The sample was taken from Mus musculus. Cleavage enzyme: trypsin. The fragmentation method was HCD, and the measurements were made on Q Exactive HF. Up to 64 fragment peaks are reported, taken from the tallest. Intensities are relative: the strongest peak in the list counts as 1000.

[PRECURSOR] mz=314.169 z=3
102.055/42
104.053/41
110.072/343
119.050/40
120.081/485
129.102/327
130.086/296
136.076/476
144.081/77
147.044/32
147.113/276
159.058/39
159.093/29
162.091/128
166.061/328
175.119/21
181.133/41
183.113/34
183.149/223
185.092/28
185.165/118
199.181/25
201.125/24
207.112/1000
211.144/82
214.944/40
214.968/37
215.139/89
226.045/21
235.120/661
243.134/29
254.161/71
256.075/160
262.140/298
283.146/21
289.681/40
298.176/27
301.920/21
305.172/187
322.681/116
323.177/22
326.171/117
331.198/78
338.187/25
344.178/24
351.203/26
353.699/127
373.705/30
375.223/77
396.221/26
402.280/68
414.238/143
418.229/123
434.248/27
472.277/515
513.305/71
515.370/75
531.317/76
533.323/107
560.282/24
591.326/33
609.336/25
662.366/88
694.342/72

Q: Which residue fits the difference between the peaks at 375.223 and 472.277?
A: The residue matching the gap of 97.054 is proline (P), residue mass 97.053.

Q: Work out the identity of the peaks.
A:
- 147.113: y1
- 262.140: y2
- 375.223: y3
- 472.277: y4
- 609.336: y5
- 305.172: y5++
- 353.699: y6++
- 129.102: y1-H2O
- 130.086: y1-NH3
- 591.326: y5-H2O
- 418.229: y7-H2O++
- 207.112: a2
- 183.149: int PI-CO
- 211.144: int PI
- 235.120: int PH
- 326.171: int PID
- 560.282: int PHPID
- 110.072: imm(H)
- 120.081: imm(F)

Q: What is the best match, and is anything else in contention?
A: SFPHPIDK - very high

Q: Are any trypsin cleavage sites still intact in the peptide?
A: Count: 0.

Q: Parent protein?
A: Son of sevenless homolog 1 (Sos1, Q62245), residues 77 to 84; number of other genes with the same peptide: 1.

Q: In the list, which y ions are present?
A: y1, y2, y3, y4, y5 and y6.

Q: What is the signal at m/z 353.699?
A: That's y6++ at m/z 353.699, in other words the last 6 residues (PHPIDK), charge 2+.